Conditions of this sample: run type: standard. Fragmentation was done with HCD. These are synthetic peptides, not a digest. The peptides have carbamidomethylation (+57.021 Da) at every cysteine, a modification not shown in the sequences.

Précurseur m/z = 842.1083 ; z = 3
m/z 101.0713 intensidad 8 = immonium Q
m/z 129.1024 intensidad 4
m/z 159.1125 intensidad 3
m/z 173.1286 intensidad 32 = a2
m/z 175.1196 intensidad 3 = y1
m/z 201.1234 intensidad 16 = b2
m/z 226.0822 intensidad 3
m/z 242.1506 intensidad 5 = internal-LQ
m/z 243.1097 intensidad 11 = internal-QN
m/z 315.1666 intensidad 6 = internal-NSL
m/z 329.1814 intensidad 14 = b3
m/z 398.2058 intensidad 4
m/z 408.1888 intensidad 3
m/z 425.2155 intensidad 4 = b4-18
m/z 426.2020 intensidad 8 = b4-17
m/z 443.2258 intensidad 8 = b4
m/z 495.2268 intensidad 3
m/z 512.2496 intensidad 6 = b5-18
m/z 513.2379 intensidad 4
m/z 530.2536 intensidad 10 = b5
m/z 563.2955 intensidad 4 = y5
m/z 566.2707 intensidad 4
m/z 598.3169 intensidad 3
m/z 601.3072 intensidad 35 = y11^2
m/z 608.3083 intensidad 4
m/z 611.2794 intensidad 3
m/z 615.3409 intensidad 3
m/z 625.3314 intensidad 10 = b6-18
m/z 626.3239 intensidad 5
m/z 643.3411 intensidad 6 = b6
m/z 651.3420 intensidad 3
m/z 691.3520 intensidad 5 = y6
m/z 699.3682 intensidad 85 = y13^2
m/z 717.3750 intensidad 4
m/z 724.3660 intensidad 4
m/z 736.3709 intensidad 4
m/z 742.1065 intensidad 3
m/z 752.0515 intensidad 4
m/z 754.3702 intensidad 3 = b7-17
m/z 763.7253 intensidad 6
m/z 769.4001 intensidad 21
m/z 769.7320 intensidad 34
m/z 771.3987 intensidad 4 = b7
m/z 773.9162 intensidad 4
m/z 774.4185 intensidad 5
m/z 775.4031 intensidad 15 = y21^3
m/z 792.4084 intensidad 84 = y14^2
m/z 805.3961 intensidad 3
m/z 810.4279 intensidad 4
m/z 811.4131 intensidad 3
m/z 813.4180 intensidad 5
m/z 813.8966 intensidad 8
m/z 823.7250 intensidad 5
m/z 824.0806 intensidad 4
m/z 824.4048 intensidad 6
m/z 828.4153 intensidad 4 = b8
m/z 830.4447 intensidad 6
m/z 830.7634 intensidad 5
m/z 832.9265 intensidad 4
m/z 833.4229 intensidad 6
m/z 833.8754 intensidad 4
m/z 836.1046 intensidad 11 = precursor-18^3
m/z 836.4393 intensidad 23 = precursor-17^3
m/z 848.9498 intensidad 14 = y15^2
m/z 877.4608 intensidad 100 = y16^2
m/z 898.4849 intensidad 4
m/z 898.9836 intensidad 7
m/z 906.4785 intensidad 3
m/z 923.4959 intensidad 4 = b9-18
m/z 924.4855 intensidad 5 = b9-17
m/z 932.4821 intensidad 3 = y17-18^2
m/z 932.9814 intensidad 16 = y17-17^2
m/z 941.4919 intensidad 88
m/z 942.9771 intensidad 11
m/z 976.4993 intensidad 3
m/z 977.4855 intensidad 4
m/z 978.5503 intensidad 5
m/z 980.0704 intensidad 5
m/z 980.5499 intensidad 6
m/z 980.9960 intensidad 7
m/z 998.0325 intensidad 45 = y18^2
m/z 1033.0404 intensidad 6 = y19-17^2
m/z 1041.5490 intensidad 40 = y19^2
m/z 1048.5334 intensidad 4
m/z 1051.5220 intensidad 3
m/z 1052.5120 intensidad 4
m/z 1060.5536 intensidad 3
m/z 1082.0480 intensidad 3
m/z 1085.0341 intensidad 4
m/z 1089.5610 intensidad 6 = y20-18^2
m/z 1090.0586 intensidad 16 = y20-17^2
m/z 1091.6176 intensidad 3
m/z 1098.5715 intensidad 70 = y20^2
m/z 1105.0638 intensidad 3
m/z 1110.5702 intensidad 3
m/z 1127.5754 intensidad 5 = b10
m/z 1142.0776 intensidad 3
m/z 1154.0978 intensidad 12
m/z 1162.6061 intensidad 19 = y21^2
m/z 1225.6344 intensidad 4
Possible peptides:
  SLQNSLQGLWPVPRGAEQPSGFR: 0.99
PTMs: none; Intensity explained: 66%; Order taken from the database: S1-L2, P11-V12, P13-E17, P19-F22